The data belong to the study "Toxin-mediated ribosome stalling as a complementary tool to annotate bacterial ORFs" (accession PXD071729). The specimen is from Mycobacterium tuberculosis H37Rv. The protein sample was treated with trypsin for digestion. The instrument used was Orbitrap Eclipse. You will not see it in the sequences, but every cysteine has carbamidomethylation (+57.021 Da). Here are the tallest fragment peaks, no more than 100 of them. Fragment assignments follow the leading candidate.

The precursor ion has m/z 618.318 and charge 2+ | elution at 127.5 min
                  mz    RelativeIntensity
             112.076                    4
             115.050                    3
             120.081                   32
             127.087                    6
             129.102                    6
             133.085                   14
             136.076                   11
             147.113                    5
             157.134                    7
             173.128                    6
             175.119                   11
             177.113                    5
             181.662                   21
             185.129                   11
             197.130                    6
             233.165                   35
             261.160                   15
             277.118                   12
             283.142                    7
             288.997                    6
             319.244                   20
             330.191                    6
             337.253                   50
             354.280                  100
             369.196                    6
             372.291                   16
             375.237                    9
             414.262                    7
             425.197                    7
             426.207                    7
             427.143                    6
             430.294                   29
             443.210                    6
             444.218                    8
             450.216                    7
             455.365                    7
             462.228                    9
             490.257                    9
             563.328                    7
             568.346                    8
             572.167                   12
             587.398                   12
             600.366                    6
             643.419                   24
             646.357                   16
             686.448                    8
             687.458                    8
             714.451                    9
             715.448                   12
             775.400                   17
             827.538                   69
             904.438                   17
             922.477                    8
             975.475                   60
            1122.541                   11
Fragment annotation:
m/z 175.119: y1+
m/z 375.237: y3+
m/z 490.257: y4+
m/z 646.357: y6+
m/z 775.400: y7+
m/z 904.438: y8+
m/z 975.475: y9+
m/z 1122.541: y10+
m/z 261.160: b2+
m/z 233.165: a2+
m/z 120.081: imm F
First choice: IFAEEGVDLSR [99%]
Modifications: none | Matched intensity: 28% | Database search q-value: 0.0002 | Source protein: Phosphotriesterase homology protein (php, P9WHN9) | Precursor neutral mass: 1234.621 Da | Order taken from the database: G6-V7, L9-S10